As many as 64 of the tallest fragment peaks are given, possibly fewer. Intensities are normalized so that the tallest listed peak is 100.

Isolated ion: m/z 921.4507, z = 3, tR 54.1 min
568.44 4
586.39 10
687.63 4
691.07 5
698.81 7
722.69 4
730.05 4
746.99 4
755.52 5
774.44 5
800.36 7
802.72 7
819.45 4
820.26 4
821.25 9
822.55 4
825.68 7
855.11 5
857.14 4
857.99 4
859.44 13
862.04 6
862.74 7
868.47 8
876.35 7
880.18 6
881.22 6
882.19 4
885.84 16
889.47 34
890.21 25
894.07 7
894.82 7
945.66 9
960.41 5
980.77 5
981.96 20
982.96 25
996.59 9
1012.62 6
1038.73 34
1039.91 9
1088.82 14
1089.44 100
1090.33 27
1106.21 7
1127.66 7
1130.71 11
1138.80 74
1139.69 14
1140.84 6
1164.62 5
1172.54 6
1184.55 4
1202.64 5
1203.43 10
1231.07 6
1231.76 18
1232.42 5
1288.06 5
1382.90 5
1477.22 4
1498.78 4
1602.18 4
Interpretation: TSLGKVTLYYQQGC[+57.0215]TSALNC[+57.0215]GRER, 90%
Mass error: +1.0 ppm | Explained intensity: 41% | Cleavages seen: 7 of 23 | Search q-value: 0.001
Annotation:
y12(2+) 691.07
y16(2+) 981.96
y17(2+) 1038.73
y18(2+) 1089.44
y19(2+) 1138.80
y20(2+) 1202.64
y21(2+) 1231.07
y21(3+) 821.25
b6 586.39
b12 1382.90
b6-H2O 568.44
b9-H2O 945.66
b16-H2O(2+) or b16-NH3(2+) 885.84

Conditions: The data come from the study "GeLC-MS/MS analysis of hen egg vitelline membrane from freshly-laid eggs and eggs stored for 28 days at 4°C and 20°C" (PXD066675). In terms of species, the sample is from Gallus gallus. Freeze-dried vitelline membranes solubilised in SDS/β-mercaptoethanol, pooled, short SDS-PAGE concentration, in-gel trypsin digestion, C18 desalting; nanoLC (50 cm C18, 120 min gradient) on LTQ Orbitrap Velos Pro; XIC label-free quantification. The sample: strain: Lohmann Tradition laying hens; material: egg vitelline membrane; time: 28 days storage; treatment: storage at 4 °C. The protein sample was treated with trypsin for digestion. MS/MS acquired on LTQ Orbitrap Velos. The fragment scans are low resolution (about ±0.5 m/z).